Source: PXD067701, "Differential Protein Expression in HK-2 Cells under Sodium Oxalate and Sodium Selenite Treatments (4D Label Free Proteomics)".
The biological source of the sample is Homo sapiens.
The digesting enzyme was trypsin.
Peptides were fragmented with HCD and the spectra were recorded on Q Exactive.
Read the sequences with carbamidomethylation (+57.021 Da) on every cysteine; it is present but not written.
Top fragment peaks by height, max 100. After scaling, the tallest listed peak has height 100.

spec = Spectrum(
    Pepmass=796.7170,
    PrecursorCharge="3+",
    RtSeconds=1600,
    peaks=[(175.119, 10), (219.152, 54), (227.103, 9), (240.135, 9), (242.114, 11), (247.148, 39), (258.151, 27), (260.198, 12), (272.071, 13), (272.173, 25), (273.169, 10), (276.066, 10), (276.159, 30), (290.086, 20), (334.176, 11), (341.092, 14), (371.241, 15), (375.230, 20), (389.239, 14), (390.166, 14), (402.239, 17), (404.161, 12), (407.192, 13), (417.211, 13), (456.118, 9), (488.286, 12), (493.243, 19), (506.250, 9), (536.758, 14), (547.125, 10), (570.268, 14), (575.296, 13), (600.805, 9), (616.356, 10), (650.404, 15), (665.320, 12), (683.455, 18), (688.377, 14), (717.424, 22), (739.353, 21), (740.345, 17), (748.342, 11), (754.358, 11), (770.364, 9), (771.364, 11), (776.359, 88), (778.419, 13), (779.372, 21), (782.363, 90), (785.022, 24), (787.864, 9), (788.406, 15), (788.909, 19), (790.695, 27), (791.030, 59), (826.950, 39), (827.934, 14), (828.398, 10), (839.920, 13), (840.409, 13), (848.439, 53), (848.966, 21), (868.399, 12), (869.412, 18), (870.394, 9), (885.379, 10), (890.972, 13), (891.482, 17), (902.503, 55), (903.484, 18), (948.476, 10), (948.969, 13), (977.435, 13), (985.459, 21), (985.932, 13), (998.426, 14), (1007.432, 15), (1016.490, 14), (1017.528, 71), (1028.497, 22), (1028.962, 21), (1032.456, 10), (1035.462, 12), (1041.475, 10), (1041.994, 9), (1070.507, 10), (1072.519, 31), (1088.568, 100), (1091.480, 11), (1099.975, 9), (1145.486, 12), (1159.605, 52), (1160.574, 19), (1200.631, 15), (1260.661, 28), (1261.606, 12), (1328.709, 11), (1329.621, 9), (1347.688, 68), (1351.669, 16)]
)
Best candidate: unidentified
Precursor neutral mass: 2387.129 Da